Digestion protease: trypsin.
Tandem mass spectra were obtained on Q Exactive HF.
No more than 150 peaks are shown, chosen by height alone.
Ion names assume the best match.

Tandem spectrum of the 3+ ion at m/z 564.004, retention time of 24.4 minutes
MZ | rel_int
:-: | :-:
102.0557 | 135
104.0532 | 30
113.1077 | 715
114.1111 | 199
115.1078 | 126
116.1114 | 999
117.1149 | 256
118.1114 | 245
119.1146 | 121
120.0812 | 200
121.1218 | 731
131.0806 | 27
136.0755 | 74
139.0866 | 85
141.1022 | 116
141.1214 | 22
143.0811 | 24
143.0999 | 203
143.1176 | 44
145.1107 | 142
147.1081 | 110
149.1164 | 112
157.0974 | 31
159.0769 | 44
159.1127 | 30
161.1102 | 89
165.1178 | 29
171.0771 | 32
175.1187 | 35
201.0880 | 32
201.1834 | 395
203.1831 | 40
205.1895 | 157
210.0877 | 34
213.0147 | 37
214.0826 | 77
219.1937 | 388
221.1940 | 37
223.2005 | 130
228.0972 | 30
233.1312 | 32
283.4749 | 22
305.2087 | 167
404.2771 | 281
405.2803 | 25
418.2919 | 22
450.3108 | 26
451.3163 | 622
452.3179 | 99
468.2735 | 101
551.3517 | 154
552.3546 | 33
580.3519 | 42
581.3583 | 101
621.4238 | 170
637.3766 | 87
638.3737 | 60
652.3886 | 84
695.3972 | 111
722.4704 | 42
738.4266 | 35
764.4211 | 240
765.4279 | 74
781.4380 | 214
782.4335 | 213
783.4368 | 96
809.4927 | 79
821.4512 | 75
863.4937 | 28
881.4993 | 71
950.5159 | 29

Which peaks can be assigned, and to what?
  451.3163 y1
  621.4238 y3
  722.4704 y4
  809.4927 y5
  404.2771 b1
  551.3517 b2
  695.3972 b4
  881.4993 b6
  764.4211 b5-18
  863.4937 b6-18
  950.5159 b7-18
  305.2087 intact tag
  113.1077 reporter
  114.1111 reporter
  115.1078 reporter
  116.1114 reporter
  117.1149 reporter
  118.1114 reporter
  119.1146 reporter
  121.1218 reporter
  405.2803 b1+i
  452.3179 y1+i
  552.3546 b2+i
  765.4279 b5-18+i

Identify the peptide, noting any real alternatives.
(+304.21)-VFSGSVSTGLK(+304.21) - almost certain, 99%

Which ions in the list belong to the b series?
b1, b2, b4 and b6.